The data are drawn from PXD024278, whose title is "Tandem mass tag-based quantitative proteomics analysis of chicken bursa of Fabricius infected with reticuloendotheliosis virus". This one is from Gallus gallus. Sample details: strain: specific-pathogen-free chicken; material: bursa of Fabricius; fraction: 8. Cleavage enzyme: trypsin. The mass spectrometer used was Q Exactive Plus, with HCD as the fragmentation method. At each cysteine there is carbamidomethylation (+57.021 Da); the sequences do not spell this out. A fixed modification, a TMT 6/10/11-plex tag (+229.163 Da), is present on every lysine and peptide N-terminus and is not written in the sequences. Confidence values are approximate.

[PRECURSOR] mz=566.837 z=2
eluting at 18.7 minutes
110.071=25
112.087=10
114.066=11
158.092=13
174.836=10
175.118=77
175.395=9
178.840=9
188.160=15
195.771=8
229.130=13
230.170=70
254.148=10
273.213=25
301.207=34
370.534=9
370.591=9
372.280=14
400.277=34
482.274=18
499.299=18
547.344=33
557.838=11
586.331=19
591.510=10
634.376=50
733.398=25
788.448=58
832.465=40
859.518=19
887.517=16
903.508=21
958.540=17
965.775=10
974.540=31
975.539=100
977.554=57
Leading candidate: AVFSPGVAR [very high]
PTMs: only the fixed ones | Molecular formula: C49[13C]4H86N13[15N]O13 | Matched intensity: 63% | Cleavages seen: 7 of 8 | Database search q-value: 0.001 | Organism: Gallus gallus | Neutral mass: 1131.659 Da | Order taken from the database: P5-G6
Ions assigned:
m/z 112.087: immonium R-NH3
m/z 158.092: y1-NH3
m/z 175.118: y1
m/z 229.130: y2-NH3
m/z 230.170: cleaved tag
m/z 254.148: int PGV
m/z 273.213: a1
m/z 301.207: b1
m/z 372.280: a2
m/z 400.277: b2
m/z 482.274: y5-NH3
m/z 499.299: y5
m/z 547.344: b3
m/z 557.838: parent-H2O++
m/z 586.331: y6
m/z 634.376: b4
m/z 733.398: y7
m/z 788.448: b6
m/z 832.465: y8
m/z 859.518: a7
m/z 887.517: b7